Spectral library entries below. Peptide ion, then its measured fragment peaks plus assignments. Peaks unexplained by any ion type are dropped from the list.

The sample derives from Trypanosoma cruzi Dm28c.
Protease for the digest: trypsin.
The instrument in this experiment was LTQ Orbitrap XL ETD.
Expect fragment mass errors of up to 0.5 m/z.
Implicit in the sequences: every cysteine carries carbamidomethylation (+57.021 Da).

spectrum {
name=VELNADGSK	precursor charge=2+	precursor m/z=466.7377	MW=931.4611
| Peak m/z | abundance | ion |
| ----- | ----- | ----- |
| 201.10 | 24 | a2 |
| 229.07 | 36 | b2 |
| 291.22 | 4 | y3 |
| 342.20 | 6 | b3 |
| 406.23 | 7 | y4 |
| 438.26 | 9 | b4-H2O |
| 439.27 | 9 | b4-NH3 |
| 591.37 | 27 | y6 |
| 704.41 | 100 | y7 |
| 705.41 | 26 | y7 M+1 |
| 833.41 | 10 | y8 |
}
Confidence: very high, 99%

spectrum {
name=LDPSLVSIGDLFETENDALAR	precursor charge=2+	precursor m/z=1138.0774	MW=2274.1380
| Peak m/z | abundance | ion |
| ----- | ----- | ----- |
| 597.36 | 16 | a6 |
| 788.38 | 28 | y7 |
| 807.44 | 17 | b8-H2O |
| 826.04 | 18 | y15++ |
| 889.53 | 55 | y8 |
| 890.53 | 16 | y8 M+1 |
| 1018.60 | 39 | y9 |
| 1023.93 | 91 | y19++ |
| 1165.61 | 87 | y10 |
| 1257.63 | 24 | b12 |
| 1278.79 | 46 | y11 |
| 1279.68 | 27 | y11 M+1 |
| 1386.73 | 40 | b13 |
| 1393.63 | 53 | y12 |
| 1394.73 | 26 | y12 M+1 |
| 1450.66 | 100 | y13 |
| 1451.70 | 55 | y13 M+1 |
| 1563.61 | 64 | y14 |
| 1650.94 | 61 | y15 |
| 1651.78 | 53 | y15 M+1 |
| 1749.90 | 28 | y16 |
| 1750.93 | 17 | y16 M+1 |
}
Confidence: very high, 99%

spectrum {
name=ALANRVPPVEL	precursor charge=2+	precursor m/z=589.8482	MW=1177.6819
| Peak m/z | abundance | ion |
| ----- | ----- | ----- |
| 524.51 | 47 | b10++ |
| 526.44 | 15 | b5 |
| 554.40 | 100 | y5 |
| 555.34 | 26 | y5 M+1 |
| 625.43 | 91 | b6 |
| 626.41 | 35 | b6 M+1 |
| 722.49 | 11 | b7 |
| 918.54 | 14 | b9 |
}
Confidence: very high, 98%

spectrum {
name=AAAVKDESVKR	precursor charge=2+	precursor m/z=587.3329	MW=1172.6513
| Peak m/z | abundance | ion |
| ----- | ----- | ----- |
| 214.02 | 16 | b3 |
| 285.10 | 15 | a4 or y2-H2O |
| 431.30 | 29 | y7++ |
| 480.92 | 30 | y8++ |
| 489.29 | 27 | y4 |
| 516.22 | 38 | y9++ |
| 528.31 | 12 | a6 |
| 618.32 | 44 | y5 |
| 733.32 | 100 | y6 |
| 734.32 | 29 | y6 M+1 |
| 861.40 | 63 | y7 |
| 862.40 | 25 | y7 M+1 |
}
Confidence: very high, 99%